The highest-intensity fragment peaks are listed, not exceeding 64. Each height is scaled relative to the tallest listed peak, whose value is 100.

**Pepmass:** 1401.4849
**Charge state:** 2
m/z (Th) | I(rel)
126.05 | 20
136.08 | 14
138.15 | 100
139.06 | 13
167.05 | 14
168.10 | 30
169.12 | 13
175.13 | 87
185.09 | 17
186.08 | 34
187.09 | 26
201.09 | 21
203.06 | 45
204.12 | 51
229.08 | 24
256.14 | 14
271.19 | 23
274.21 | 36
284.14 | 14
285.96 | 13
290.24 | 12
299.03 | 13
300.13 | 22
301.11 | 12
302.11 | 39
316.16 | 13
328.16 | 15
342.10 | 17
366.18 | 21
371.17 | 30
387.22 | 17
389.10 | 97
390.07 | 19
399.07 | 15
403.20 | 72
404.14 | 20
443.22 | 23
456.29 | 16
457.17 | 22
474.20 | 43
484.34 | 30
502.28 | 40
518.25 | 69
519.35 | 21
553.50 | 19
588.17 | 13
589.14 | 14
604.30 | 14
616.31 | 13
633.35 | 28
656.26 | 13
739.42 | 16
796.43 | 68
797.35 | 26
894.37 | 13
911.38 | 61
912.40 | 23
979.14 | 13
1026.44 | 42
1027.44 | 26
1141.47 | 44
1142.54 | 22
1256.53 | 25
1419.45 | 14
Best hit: SDADLVGGGEDGDDY[Phospho]DDDDYDDIDR
Assignment confidence: 98%
Could also be: nothing close
Molecular formula: C108H153N28O58P; Calculated mass: 2800.9621 Da; Error: -2.4 ppm; Share of listed intensity explained: 55%; Precursor neutral mass: 2800.955 Da; Order not fixed by the main ion series: S1-D2, V6-Y15, D24-R25
Fragment annotation:
136.08 → immonium Y
175.13 → y1 or a2
185.09 → b2-H2O
203.06 → b2
256.14 → b3-H2O
274.21 → b3
290.24 → y2
371.17 → b4-H2O
389.10 → b4
390.07 → b4 iso1
403.20 → y3
404.14 → y3 iso1
484.34 → b5-H2O
502.28 → b5
518.25 → y4
519.35 → y4 iso1
616.31 → y5-NH3
633.35 → y5
796.43 → y6
797.35 → y6 iso1
911.38 → y7
912.40 → y7 iso1
1026.44 → y8
1027.44 → y8 iso1
1141.47 → y9
1142.54 → y9 iso1
1256.53 → y10

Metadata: The sample comes from Mus musculus. Instrument used: Orbitrap Fusion Lumos. Fragment tolerance: 0.5 m/z.